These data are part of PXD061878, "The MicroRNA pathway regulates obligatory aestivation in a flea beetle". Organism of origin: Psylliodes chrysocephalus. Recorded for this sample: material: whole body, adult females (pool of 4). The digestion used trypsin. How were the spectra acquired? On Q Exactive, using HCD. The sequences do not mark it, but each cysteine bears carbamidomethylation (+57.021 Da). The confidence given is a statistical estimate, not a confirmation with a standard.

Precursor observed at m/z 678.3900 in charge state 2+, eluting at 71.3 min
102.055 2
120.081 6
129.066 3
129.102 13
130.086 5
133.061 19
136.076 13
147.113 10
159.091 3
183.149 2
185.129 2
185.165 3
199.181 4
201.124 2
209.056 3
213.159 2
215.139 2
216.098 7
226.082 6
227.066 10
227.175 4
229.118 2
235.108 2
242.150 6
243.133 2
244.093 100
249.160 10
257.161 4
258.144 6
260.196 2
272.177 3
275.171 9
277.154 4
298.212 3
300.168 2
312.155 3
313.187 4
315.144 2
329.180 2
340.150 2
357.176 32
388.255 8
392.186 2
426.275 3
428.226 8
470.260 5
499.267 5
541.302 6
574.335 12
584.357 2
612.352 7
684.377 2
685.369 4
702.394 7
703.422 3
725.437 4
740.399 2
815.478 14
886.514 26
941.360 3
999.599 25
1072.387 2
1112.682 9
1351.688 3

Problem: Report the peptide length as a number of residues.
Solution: A total of 11 residues.

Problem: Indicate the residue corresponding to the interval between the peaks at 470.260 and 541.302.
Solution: The step is 71.042; alanine (A) has residue mass 71.037 and matches it.

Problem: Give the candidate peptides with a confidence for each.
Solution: DQILALQWIQK 0.99

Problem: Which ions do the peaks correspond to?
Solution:
147.113  y1+
275.171  y2+
388.255  y3+
574.335  y4+
702.394  y5+
815.478  y6+
886.514  y7+
999.599  y8+
1112.682  y9+
244.093  b2+
357.176  b3+
470.260  b4+
541.302  b5+
129.102  y1-H2O+
130.086  y1-NH3+
257.161  y2-H2O+
258.144  y2-NH3+
685.369  y5-NH3+
226.082  b2-H2O+
227.066  b2-NH3+
340.150  b3-NH3+
216.098  a2+
329.180  a3+
185.129  internal LA
199.181  internal IL-CO
227.175  internal IL
242.150  internal QI
272.177  internal WI-CO
298.212  internal ILA
300.168  internal WI
313.187  internal ALQ
315.144  internal QW
428.226  internal LQW
499.267  internal ALQW
159.091  immonium W

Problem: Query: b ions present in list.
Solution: b2, b3, b4 and b5.